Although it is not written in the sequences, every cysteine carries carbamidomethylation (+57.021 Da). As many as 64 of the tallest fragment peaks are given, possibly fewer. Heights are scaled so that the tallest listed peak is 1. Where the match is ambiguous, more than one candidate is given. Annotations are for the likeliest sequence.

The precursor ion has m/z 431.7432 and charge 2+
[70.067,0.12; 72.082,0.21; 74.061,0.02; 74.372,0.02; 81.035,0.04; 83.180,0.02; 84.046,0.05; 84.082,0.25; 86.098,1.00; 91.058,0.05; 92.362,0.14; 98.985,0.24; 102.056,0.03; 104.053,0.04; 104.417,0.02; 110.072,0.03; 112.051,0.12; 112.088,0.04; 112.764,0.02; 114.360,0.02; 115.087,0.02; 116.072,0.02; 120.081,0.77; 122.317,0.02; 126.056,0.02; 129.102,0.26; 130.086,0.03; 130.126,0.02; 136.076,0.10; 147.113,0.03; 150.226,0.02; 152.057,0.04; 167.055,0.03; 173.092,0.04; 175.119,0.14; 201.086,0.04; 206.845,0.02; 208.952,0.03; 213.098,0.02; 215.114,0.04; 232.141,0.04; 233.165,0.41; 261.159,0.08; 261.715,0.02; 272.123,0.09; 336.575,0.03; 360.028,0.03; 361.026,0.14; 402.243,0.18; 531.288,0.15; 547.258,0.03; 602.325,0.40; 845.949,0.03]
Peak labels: y1 = 175.12 | y2 = 232.14 | y4 = 402.24 | y5 = 531.29 | y6 = 602.33 | b2 = 261.16 | y2-NH3 = 215.11 | a2 = 233.17 | internal AE-CO = 173.09 | internal AE = 201.09 | internal AEA = 272.12 | imm. V = 72.08 | imm. E-H2O = 84.05 | imm. L/I = 86.10 | imm. E = 102.06 | imm. R-NH3 = 112.09 | imm. F = 120.08
Sequences that fit:
  LFAEAVGR | 0.95
Mods: none | Monoisotopic mass: 861.4709 Da | Error: +1.2 ppm | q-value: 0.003 | Protein's organism: Salmo salar

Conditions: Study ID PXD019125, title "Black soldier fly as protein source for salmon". Source organism: Salmo salar. Protein cleavage by trypsin. Spectra were recorded on Q Exactive using HCD fragmentation.